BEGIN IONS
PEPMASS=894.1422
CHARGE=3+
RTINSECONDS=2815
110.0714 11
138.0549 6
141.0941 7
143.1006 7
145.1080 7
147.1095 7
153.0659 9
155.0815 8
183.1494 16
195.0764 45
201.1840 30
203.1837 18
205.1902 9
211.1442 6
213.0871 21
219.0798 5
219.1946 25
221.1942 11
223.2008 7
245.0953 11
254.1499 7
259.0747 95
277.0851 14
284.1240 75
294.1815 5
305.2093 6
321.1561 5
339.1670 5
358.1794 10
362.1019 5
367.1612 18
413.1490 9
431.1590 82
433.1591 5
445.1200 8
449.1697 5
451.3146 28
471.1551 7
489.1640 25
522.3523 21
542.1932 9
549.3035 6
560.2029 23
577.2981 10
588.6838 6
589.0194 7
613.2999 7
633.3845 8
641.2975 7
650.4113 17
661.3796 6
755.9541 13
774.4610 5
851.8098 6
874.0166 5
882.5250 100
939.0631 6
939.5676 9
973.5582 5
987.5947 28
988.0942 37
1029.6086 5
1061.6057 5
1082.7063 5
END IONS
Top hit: [Acetyl]-SM[Oxidation]PDAM[Oxidation]PLPGVGEELK[iTRAQ8plex]QAK[iTRAQ8plex]
Match probability: 0.99
Modifications: acetylation on the N-terminus, oxidation on M2, oxidation on M6, an iTRAQ 8-plex tag on K16 and an iTRAQ 8-plex tag on K19
Elemental formula: C102[13C]14H194N28[15N]2O37S2
Calculated monoisotopic mass: 2679.4073 Da
Share of listed intensity explained: 63%
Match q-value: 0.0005
Neutral mass: 2679.405 Da
Residues the ladder does not order: S1-M2, P3-D4, P9-V11, G12-L15
Explained peaks: b(2)-CH4SO 213.0871, int(PGV) 254.1499, b(2)-H2O 259.0747, b(2) 277.0851, int(PDA) 284.1240, cleaved tag 305.2093, int(M[Oxidation]PL) 358.1794, int(M[Oxidation]PDA) 431.1590, y(1) 451.3146, b(4)-H2O 471.1551, b(4) 489.1640, y(2) 522.3523, b(5)-H2O 542.1932, b(5) 560.2029, y(3)-NH3 633.3845, int(PDAM[Oxidation]PL) 641.2975, y(3) 650.4113, y(8)²⁺ 755.9541, y(11)-NH3²⁺ 874.0166, y(11)²⁺ 882.5250, y(12)²⁺ 939.0631, y(12)²⁺ iso1 939.5676, y(13)²⁺ 987.5947, y(13)²⁺ iso1 988.0942, y(4) 1082.7063

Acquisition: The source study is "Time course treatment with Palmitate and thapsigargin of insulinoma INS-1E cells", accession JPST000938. Organism(s): Rattus rattus. Rat INS-1E insulinoma cells were treated with palmitate or thapsigargin over a time course (0, 4, 16, 24 h) in biological duplicate, each set labelled with iTRAQ 8-plex. The study maps the beta-cell proteome response to lipotoxicity and ER stress. Conditions of this sample: material: INS-1E insulinoma cells; strain: INS-1E. Cleaved with trypsin. MS2 spectra: HCD, acquired on LTQ Orbitrap Velos.